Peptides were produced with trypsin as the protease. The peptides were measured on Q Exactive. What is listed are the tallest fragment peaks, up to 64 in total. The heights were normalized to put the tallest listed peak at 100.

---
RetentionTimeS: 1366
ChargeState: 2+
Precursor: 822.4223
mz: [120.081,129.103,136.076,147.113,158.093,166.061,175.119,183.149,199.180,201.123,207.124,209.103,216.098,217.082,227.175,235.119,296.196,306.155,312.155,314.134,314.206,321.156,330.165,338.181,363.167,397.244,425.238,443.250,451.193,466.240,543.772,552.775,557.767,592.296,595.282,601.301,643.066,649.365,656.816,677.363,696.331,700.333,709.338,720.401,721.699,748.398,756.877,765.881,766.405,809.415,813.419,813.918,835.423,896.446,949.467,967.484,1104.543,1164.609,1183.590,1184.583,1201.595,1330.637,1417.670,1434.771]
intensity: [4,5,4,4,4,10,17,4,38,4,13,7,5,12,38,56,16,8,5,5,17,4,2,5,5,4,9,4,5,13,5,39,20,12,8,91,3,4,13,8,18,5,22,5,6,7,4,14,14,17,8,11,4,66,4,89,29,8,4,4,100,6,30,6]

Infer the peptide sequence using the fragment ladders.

A neutral mass of 1642.830 Da follows from the precursor at m/z 822.4223 with charge 2+.

In the y series, reading runs from the C-terminus and begins at water plus a proton (19.018):
y1 175.119: +156.101 = R
y2 338.181: +163.062 = Y
y3 466.240: +128.059 = Q
y4 595.282: +129.042 = E
y5 696.331: +101.049 = T
y6 809.415: +113.084 = L/I
y7 896.446: +87.031 = S
y8 967.484: +71.038 = A
y9 1104.543: +137.059 = H
y10 1201.595: +97.052 = P
y11 1330.637: +129.042 = E
y12 1417.670: +87.033 = S
What remains between the final y ion and the whole peptide (MH+)? 226.17 = a gap consistent with L/I + L/I

With a proton (1.007) as the starting point, the b ladder from the N-terminus reads:
b2 227.175: +226.168 = a gap consistent with L/I + L/I
b3 314.206: +87.031 = S
b4 443.250: +129.044 = E
b6 677.363: +234.113 = a gap (could be A + Y, or F + S, or H + P, in either order)
b7 748.398: +71.035 = A
b8 835.423: +87.025 = S

Reading, N- to C-terminus: {226.168}SEPHASLTEQYR (unresolved stretches are given as masses). L is written for L/I.

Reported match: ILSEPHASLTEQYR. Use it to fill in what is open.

- IL: calculated 226.168, observed 226.168
Its calculated mass is 1642.831 Da, and the precursor gives 1642.830.

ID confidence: 0.99
Assigned peaks: y1 175.119 | y2 338.181 | y3 466.240 | y4 595.282 | y5 696.331 | y6 809.415 | y7 896.446 | y8 967.484 | y9 1104.543 | y9^2 552.775 | y10 1201.595 | y10^2 601.301 | y11 1330.637 | y12 1417.670 | y12^2 709.338 | y13^2 765.881 | b2 227.175 | b3 314.206 | b4 443.250 | b6 677.363 | b7 748.398 | b8 835.423 | y1-17 158.093 | y2-17 321.156 | y8-18 949.467 | y9-18^2 543.772 | y10-18 1183.590 | y10-18^2 592.296 | y11-18^2 656.816 | y12-18^2 700.333 | y13-18^2 756.877 | b3-18 296.196 | b4-18 425.238 | a2 199.180 | a6 649.365 | a7 720.401 | prec-18^2 813.419 | int LS 201.123 | int PH-28 207.124 | int HA 209.103 | int SE 217.082 | int PH 235.119 | int PHA 306.155 | int LSE-18 312.155 | int SEP 314.134 | int LSE 330.165 | int SEPH 451.193 | Y immonium 136.076 | prec-18^2 iso1 813.918 | y10-18 iso1 1184.583